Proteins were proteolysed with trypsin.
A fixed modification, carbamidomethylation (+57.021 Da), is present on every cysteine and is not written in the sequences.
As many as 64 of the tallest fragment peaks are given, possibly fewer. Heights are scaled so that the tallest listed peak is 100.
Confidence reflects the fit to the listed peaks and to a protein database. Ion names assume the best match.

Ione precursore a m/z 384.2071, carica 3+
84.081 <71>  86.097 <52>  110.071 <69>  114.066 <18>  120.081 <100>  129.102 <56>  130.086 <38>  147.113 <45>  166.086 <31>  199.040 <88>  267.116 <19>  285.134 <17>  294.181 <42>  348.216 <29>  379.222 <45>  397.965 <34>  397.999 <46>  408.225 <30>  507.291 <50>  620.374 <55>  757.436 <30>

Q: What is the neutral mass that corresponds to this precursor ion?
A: 1149.599 Da = 3 × (m/z − 1.00728).

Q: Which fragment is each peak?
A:
147.113	y1+ +K
294.181	y2+ +F
408.225	y3+ +N
507.291	y4+ +V
620.374	y5+ +L
757.436	y6+ +H
379.222	y6++
129.102	y1-H2O+
130.086	y1-NH3+
285.134	internal-FH
84.081	imm K-NH3
86.097	imm L/I
110.071	imm H
120.081	imm F

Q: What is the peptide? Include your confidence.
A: VM(ox)FHLVNFK (very high, 99%)